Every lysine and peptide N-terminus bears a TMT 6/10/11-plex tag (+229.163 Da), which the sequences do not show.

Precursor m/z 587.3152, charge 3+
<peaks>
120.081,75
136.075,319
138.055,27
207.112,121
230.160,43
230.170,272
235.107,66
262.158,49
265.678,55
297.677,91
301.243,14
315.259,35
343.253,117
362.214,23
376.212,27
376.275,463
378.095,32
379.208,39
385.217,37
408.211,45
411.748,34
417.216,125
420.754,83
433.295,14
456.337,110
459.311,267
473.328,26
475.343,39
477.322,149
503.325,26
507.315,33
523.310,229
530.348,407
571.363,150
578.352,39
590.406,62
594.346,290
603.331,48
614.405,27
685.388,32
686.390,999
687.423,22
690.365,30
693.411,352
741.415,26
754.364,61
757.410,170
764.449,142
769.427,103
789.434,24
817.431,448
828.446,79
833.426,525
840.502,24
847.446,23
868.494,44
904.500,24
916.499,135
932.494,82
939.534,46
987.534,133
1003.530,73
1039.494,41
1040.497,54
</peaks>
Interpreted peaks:
136.075: immonium Y
207.112: int AY-28
230.160: y(2)-64^2
230.170: tag ion
235.107: int AY
262.158: y(2)^2
265.678: y(3)-64^2
297.677: y(3)^2
315.259: a(1)
343.253: b(1)
376.275: y(1)
378.095: int DDM[+15.9949]
379.208: y(4)^2
456.337: b(2)
459.311: y(2)-64
523.310: y(2)
530.348: y(3)-64
571.363: b(3)
594.346: y(3)
686.390: b(4)
693.411: y(4)-64
757.410: y(4)
764.449: y(5)-64
769.427: b(5)-64
828.446: y(5)
833.426: b(5)
868.494: b(6)-64
904.500: a(6)
932.494: b(6)
939.534: b(7)-64
1003.530: b(7)
Best match: LIDDM[+15.9949]VAYAM[+15.9949]K (99%)
Modified residues: oxidation on M5 and oxidation on M10 | Elemental formula: C72[13C]8H132N14[15N]2O23S2 | Calculated mass: 1758.9302 Da | Share of listed intensity explained: 74% | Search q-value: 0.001

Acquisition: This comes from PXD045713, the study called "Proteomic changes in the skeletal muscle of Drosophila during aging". organism=Drosophila melanogaster. Conditions of this sample: run type: fraction series; strain: w1118; material: thorax (skeletal muscle), male; mixed conditions: age 1 week and 8 weeks; fraction: 3. Protease: trypsin. Instrument: Orbitrap Fusion; fragmentation: HCD.